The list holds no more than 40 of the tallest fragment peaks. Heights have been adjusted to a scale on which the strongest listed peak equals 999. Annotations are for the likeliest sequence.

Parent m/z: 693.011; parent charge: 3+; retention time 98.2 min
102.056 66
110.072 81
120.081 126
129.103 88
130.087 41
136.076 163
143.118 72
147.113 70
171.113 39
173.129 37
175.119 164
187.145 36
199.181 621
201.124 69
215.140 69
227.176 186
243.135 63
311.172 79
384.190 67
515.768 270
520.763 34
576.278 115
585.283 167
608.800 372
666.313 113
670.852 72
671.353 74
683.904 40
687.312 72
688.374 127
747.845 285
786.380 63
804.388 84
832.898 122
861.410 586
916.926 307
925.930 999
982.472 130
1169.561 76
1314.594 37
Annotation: 175.12 y(1), 688.37 y(5), 515.77 y(8)²⁺, 608.80 y(10)²⁺, 666.31 y(11)²⁺, 747.85 y(12)²⁺, 804.39 y(13)²⁺, 832.90 y(14)²⁺, 861.41 y(15)²⁺, 925.93 y(16)²⁺, 982.47 y(17)²⁺, 227.18 b(2), 671.35 y(5)-NH3, 786.38 y(6)-NH3, 1314.59 y(11)-NH3, 916.93 y(16)-H2O²⁺, 199.18 a(2), 143.12 internal GI-CO, 171.11 internal GI, 215.14 internal IE-CO, 243.14 internal IE, 102.06 Imm-E, 136.08 Imm-Y
Call: IIEGGIYDADLNDERVQ[Deamidated]R
Probability correct: 98%
Chemical formula: C88H141N25O33
Monoisotopic mass: 2076.0124 Da
Intensity explained: 80%
Measured neutral mass: 2076.011 Da
Order taken from the database: A9-D10, L11-D13, E14-Q17

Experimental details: Sample origin: Homo sapiens. Experimental condition: material: stimulated saliva; extract: LysC and trypsin digest; method: nano-LC C18 reversed phase, Q Exactive HF, top12 DDA HCD. The peptides come from proteins digested with trypsin. The technique used to fragment the peptides was HCD.